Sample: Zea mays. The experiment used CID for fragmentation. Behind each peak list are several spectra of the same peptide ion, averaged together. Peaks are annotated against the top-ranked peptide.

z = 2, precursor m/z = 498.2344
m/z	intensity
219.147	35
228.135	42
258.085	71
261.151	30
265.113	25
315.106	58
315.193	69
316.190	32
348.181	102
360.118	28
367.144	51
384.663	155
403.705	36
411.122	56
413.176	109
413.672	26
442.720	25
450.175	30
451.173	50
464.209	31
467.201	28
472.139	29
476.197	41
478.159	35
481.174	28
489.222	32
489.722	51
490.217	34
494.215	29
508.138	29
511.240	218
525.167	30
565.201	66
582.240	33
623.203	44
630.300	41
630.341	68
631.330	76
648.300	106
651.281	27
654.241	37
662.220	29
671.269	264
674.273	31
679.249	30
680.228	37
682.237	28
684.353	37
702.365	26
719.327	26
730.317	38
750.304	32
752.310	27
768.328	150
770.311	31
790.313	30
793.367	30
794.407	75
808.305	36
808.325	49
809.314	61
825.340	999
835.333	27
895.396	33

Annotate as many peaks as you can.
261.151 y2 +NK
348.181 y3 +S
511.240 y4 +Y
671.269 y5 +C[Carbamidomethyl]
768.328 y6 +P
384.663 y6++
825.340 y7 +G
413.176 y7++
228.135 b3 +GIG
494.215 y4-NH3
654.241 y5-NH3
750.304 y6-H2O
808.325 y7-NH3
467.201 b5-H2O
489.222 precursor-H2O++
489.722 precursor-NH3++
258.085 int. PC[Carbamidomethyl]
315.106 int. GPC[Carbamidomethyl]
411.122 int. C[Carbamidomethyl]YS
525.167 int. C[Carbamidomethyl]YSN
413.672 y7++ iso1
490.217 precursor-NH3++ iso1

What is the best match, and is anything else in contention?
* GIGPC[Carbamidomethyl]YSNK (confidence 0.99)